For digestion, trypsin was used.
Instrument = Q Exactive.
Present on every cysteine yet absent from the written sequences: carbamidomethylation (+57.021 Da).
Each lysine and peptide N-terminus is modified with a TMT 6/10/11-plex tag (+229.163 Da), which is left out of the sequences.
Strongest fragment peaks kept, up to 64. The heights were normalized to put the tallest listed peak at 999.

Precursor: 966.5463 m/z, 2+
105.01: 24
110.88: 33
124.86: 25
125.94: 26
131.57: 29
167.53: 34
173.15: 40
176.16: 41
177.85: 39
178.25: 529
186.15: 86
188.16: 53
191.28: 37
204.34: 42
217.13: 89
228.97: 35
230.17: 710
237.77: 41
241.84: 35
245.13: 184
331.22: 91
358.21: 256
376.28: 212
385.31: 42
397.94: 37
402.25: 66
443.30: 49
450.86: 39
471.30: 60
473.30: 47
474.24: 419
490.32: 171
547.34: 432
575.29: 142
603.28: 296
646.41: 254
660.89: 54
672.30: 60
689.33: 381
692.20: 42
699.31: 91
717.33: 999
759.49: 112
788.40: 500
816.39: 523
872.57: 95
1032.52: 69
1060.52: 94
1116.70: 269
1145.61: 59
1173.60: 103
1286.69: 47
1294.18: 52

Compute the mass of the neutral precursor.
Mass (neutral) 1931.078 Da, computed as (m/z − 1.00728) × 2.

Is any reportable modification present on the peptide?
No modification to report.

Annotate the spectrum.
mz,ion
376.28,y1
490.32,y2
547.34,y3
646.41,y4
759.49,y5
872.57,y6
1116.70,y8
474.24,b2
603.28,b3
717.33,b4
816.39,b5
1060.52,b7
1173.60,b8
1286.69,b9
473.30,y2-17
699.31,b4-18
331.22,a1
575.29,a3
689.33,a4
788.40,a5
1032.52,a7
1145.61,a8
217.13,int PF-28
245.13,int PF
358.21,int PFL
471.30,int PFLL
230.17,tag ion

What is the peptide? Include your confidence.
EDENVPFLLVGNK
Est. probability: 0.99